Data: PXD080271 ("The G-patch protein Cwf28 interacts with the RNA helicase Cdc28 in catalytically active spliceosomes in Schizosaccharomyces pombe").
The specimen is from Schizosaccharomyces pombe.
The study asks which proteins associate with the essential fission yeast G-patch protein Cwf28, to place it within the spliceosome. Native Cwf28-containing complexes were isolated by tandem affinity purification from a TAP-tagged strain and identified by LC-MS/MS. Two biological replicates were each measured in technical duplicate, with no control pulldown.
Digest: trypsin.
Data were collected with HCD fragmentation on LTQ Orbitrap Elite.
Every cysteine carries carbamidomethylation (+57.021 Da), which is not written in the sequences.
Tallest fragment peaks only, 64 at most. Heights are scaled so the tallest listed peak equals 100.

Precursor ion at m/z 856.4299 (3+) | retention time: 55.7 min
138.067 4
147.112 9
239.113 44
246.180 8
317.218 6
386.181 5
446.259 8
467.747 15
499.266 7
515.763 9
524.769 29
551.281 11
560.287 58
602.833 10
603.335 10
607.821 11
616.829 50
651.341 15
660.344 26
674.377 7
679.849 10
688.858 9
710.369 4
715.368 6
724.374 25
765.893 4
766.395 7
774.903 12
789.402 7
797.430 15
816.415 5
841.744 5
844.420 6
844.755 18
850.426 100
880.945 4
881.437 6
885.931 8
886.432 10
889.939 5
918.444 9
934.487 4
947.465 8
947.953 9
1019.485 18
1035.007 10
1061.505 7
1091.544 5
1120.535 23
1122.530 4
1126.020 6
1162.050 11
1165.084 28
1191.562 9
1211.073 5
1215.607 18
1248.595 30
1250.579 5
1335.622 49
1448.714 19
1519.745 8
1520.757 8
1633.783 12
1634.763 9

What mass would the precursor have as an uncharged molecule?
First m/z − 1.00728, then × 3: 2566.268 Da.

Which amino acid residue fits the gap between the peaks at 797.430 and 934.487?
For a gap of 137.057, the match is histidine (H), with residue mass 137.059.

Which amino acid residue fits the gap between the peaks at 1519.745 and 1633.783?
The residue matching the gap of 114.038 is asparagine (N), residue mass 114.043.

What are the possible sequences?
HTFIANLHNALSGATTEDLDEAVK, firm

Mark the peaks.
  147.11 y1 +K
  246.18 y2 +V
  317.22 y3 +A
  446.26 y4 +E
  674.38 y6 +LD
  789.40 y7 +D
  918.44 y8 +E
  1019.49 y9 +T
  1120.54 y10 +T
  1191.56 y11 +A
  1248.60 y12 +G
  1335.62 y13 +S
  1448.71 y14 +L
  1519.75 y15 +A
  1633.78 y16 +N
  885.93 y17^2 +H
  1035.01 y20^2 +ANL
  1091.54 y21^2 +I
  1165.08 y22^2 +F
  1215.61 y23^2 +T
  239.11 b2 +HT
  386.18 b3 +F
  499.27 b4 +I
  797.43 b7 +ANL
  934.49 b8 +H
  467.75 b8^2
  524.77 b9^2 +N
  560.29 b10^2 +A
  616.83 b11^2 +L
  660.34 b12^2 +S
  688.86 b13^2 +G
  724.37 b14^2 +A
  774.90 b15^2 +T
  889.94 b17^2 +TE
  947.47 b18^2 +D
  1061.51 b20^2 +LD
  1126.02 b21^2 +E
  1211.07 b23^2 +AV
  515.76 b9-H2O^2
  551.28 b10-H2O^2
  607.82 b11-H2O^2
  651.34 b12-H2O^2
  679.85 b13-H2O^2
  715.37 b14-H2O^2
  765.89 b15-H2O^2
  816.42 b16-H2O^2
  880.95 b17-H2O^2
  881.44 b17-NH3^2
  850.43 parent-H2O^3
  766.40 b15-H2O^2 isotope
  886.43 y17^2 isotope
  1520.76 y15 isotope